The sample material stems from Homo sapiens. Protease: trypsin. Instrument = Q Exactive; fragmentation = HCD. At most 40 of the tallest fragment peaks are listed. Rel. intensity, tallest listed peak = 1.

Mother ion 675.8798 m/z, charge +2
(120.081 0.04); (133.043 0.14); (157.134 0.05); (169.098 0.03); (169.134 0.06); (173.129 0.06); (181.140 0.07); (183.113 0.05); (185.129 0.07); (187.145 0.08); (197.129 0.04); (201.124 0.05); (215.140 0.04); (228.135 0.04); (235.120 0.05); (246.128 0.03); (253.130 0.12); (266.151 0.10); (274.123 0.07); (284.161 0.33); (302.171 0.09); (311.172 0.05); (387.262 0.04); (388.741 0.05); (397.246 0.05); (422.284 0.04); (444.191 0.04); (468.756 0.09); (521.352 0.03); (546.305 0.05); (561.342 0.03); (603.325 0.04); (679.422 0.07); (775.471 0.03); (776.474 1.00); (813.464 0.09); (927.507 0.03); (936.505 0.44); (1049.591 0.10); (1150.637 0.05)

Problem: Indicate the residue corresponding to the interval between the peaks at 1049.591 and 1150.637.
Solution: The step is 101.046; threonine (T) has residue mass 101.048 and matches it.

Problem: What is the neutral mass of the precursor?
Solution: 1349.745 Da, where the mass equals 2 times (m/z − 1.00728).

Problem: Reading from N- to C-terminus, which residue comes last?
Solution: Arginine (R).

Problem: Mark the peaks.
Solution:
- y1 +R(+6.02), 181.140
- y3 +LQ, 422.284
- y4 +V, 521.352
- y6 +SA, 679.422
- y7 +P, 776.474
- y7(2+), 388.741
- y8 +C(+57.02), 936.505
- y8(2+), 468.756
- y9 +L, 1049.591
- y10 +T, 1150.637
- b2 +LS, 201.124
- b3 +T, 302.171
- b2-18, 183.113
- b3-18, 284.161
- b4-18, 397.246
- a2, 173.129
- int TL-28, 187.145
- int TL-18, 197.129
- int TL, 215.140
- int LC(+57.02)-28, 246.128
- int LC(+57.02), 274.123
- imm(C(cam)), 133.043

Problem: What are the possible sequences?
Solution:
* LSTLC(+57.02)PSAVLQR(+6.02), probability 0.99